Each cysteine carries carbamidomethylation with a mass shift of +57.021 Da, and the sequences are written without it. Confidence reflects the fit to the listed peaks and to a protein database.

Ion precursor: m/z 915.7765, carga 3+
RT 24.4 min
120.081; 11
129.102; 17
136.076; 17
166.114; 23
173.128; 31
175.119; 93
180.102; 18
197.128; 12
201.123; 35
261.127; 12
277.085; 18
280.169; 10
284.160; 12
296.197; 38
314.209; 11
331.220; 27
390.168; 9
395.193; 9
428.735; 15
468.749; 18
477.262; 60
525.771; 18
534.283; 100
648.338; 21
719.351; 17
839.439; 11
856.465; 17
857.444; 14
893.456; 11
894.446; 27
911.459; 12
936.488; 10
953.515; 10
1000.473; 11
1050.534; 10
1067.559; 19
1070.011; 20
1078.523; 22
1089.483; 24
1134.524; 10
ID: LSLM(ox)EPESEFRDIDNPPAEVERR (confidence 99%)
Theoretical neutral mass: 2744.3076 Da
Intensity explained: 83%
Observed mass: 2744.308 Da
Order taken from the database: L1-S2, M4-E5, P6-E9, F10-D12, I13-D14, P17-E19, V20-E21
Peaks accounted for:
120.081: immonium F
166.114: y(2)^2
173.128: a(2)
175.119: y(1)
201.123: b(2)
261.127: internal LM(ox)
277.085: internal M(ox)E
280.169: y(4)^2
296.197: b(3)-H2O
314.209: b(3)
331.220: y(2)
390.168: internal LM(ox)E
395.193: internal PPAE
428.735: y(7)^2
468.749: y(8)-NH3^2
477.262: y(8)^2
525.771: y(9)-NH3^2
534.283: y(9)^2
648.338: y(11)^2
839.439: y(7)-NH3
856.465: y(7)
857.444: y(14)^2
894.446: prec-CH4SO^3
936.488: y(8)-NH3
953.515: y(8)
1050.534: y(9)-NH3
1067.559: y(9)
1070.011: y(18)-NH3^2
1078.523: y(18)^2
1134.524: b(20)-H2O^2

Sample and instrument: The sample under study is from Homo sapiens. Conditions of this sample: material: breast tissue section, tumor-distant; clinical group: breast adenocarcinoma; method: label-free LC-MS/MS, Q Exactive. The enzyme used for digestion was trypsin. The fragments were produced by HCD.